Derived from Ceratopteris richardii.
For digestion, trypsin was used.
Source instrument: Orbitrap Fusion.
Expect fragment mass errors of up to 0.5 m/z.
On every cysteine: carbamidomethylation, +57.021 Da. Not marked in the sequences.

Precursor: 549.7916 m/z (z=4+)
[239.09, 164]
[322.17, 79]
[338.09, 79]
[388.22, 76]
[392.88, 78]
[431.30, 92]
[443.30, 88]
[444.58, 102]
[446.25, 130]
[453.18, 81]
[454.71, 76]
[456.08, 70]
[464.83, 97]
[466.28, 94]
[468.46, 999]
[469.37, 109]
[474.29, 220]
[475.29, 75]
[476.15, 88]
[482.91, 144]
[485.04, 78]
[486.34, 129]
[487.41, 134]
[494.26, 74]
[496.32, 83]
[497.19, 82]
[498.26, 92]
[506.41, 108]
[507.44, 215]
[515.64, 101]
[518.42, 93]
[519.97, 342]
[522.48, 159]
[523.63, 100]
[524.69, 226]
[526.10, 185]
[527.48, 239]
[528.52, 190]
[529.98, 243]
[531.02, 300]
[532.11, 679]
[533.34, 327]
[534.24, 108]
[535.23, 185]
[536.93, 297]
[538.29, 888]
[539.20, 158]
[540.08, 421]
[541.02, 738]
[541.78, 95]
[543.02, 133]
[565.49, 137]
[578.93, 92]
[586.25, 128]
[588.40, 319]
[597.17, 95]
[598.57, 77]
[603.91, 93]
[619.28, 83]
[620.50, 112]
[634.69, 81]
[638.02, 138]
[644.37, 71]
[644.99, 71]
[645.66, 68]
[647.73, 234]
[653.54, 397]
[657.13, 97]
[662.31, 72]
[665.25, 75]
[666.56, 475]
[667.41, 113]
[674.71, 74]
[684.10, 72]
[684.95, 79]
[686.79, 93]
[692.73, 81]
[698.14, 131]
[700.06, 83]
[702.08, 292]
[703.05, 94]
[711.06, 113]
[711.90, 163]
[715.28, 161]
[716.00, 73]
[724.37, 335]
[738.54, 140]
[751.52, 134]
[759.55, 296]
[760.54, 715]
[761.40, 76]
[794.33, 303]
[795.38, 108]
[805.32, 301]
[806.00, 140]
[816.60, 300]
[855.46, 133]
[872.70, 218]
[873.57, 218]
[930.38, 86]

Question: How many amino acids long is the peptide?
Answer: It contains 19 residues.

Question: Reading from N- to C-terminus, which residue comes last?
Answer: Arginine [R].

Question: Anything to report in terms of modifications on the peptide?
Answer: No.

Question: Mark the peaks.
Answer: y3 +WLR = 474.29, y8^2 = 519.97, y9^2 +H = 588.40, y10^2 +V = 638.02, y11^2 +G = 666.56, y12^2 +A = 702.08, y12^3 = 468.46, y13^2 +D = 759.55, y14^2 +N = 816.60, y17^3 +VNI = 653.54, b2 +TH = 239.09, b3 +V = 338.09, b7 = 794.33, b6-17 = 662.31, y3 isotope = 475.29, b7 isotope = 795.38

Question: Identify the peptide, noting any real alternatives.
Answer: THVNINDAGVHQLVSHWLR
How sure: 0.99

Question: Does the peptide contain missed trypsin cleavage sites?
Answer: It has none.

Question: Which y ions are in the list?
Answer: y3, y8, y9, y10, y11, y12, y13, y14 and y17.

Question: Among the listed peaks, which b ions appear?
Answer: b2, b3 and b7.

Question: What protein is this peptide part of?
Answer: Lipoxygenase (KP509_04G085300, A0A8T2V210), residues 605 to 623.